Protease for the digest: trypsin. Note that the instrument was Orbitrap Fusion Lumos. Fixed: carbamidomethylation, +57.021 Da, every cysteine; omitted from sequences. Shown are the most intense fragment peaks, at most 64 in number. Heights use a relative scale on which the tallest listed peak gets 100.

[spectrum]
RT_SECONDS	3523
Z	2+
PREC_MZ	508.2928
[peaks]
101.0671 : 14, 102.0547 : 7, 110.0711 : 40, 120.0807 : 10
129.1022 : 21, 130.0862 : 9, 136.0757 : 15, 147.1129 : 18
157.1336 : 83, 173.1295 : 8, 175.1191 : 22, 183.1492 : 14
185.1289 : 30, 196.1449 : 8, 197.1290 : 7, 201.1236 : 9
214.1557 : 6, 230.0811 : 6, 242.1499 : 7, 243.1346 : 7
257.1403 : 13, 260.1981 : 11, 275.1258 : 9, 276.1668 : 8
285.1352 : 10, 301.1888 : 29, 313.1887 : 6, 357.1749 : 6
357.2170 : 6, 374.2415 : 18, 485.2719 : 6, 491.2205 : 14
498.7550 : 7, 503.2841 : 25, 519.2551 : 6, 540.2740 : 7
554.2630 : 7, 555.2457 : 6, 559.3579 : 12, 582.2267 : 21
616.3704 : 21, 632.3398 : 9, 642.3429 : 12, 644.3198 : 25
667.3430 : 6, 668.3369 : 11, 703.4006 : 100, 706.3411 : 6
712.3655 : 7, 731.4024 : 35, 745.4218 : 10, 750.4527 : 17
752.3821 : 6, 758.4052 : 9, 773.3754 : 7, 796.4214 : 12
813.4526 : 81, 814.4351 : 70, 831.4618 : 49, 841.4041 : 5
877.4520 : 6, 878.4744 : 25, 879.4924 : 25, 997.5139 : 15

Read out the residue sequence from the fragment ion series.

The precursor at m/z 508.2928 with charge 2+ has a neutral mass of 1014.571 Da.

Series: y; read from: C-terminus; start: water plus a proton (19.018):
y1 147.1129: +128.0951 = K
y2 260.1981: +113.0852 = L/I
y3 374.2415: +114.0434 = N
y4 503.2841: +129.0426 = E
y5 616.3704: +113.0863 = L/I
y6 703.4006: +87.0302 = S
y7 831.4618: +128.0612 = Q
Spacing between the final y ion and MH+: 184.12 = a gap (could be A + L/I, in either order)

Start at 1.007 (a proton) and follow the b series from the N-terminus:
b2 185.1289: +184.1216 = a gap (could be A + L/I, in either order)
b3 313.1887: +128.0598 = Q
b(n) 642.3429: +329.1542 = a gap that this step does not resolve
Remaining mass between the last b ion and MH+ - H2O: 355.22 = a gap that this step does not resolve

The steps fix <gap 184.1216>QSLENLK, where a mass stands for residues that they leave open. Read L as L or I.

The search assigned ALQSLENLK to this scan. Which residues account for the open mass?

- AL: calculated 184.121, observed 184.1216
Whole peptide: calculated 1014.571 Da, measured 1014.571.

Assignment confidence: 0.99
Fragment assignments: 147.11 [y1+ +K] | 260.20 [y2+ +L] | 374.24 [y3+ +N] | 503.28 [y4+ +E] | 616.37 [y5+ +L] | 703.40 [y6+ +S] | 831.46 [y7+ +Q] | 185.13 [b2+ +AL] | 313.19 [b3+ +Q] | 642.34 [b6+ +SLE] | 129.10 [y1-H2O+] | 130.09 [y1-NH3+] | 357.22 [y3-NH3+] | 485.27 [y4-H2O+] | 813.45 [y7-H2O+] | 814.44 [y7-NH3+] | 157.13 [a2+] | 173.13 [internal SL-CO] | 201.12 [internal SL] | 214.16 [internal LQ-CO] | 242.15 [internal LQ] | 243.13 [internal LE] | 102.05 [immonium E]